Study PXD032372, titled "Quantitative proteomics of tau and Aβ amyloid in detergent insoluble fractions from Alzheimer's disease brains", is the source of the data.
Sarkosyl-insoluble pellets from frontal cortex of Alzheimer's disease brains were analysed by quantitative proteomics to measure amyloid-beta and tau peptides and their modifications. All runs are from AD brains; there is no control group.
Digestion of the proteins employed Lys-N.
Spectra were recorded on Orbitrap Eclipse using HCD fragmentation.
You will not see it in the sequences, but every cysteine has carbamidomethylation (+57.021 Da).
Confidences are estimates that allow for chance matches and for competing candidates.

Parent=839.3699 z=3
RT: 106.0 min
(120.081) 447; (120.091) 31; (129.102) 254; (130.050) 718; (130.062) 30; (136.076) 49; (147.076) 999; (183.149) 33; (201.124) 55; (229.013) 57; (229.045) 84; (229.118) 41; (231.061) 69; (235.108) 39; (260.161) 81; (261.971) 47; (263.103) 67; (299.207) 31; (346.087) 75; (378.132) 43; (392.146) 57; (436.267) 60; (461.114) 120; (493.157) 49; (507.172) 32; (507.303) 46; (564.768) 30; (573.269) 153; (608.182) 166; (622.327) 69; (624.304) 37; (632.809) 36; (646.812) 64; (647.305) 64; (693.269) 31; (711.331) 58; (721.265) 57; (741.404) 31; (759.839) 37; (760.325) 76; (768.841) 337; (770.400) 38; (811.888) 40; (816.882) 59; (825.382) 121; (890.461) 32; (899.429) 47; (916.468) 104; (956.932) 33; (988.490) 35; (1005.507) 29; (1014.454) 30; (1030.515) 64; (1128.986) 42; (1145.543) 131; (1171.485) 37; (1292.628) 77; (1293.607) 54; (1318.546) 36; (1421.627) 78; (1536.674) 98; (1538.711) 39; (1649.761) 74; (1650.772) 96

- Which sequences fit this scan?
  KAVHADFFNDFEDLFDDDDIQ (prob. 0.99)

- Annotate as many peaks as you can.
  147.08 y1+, 260.16 y2+, 299.21 b3+, 436.27 b4+, 507.30 b5+, 622.33 b6+, 916.47 b8+, 1030.52 b9+, 1145.54 b10+, 573.27 b10++, 1292.63 b11+, 646.81 b11++, 1421.63 b12+, 711.33 b12++, 1536.67 b13+, 768.84 b13++, 1649.76 b14+, 825.38 b14++, 1128.99 b19++, 130.05 y1-NH3+, 899.43 b8-NH3+, 564.77 b10-NH3++, 759.84 b13-H2O++, 760.33 b13-NH3++, 816.88 b14-NH3++, 201.12 internal DL-CO, 229.12 internal DL, 231.06 internal DD, 235.11 internal DF-CO, 263.10 internal DF, 346.09 internal DDD, 378.13 internal FDD, 392.15 internal DFE, 461.11 internal DDDD, 493.16 internal FDDD, 507.17 internal DFED, 120.08 imm. F, 1650.77 b14+ isotope

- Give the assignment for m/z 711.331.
  The signal at m/z 711.331 corresponds to b12++, namely the first 12 residues (KAVHADFFNDFE), charge 2+.

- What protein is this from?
  COP9 signalosome complex subunit 9 (COPS9, Q8WXC6), residues 37 to 57.

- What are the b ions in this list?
  b3, b4, b5, b6, b8, b9, b10, b11, b12, b13, b14 and b19.

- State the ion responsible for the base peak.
  The ion observed at m/z 147.076 is y1+. It represents the last residue (Q), charge 1+.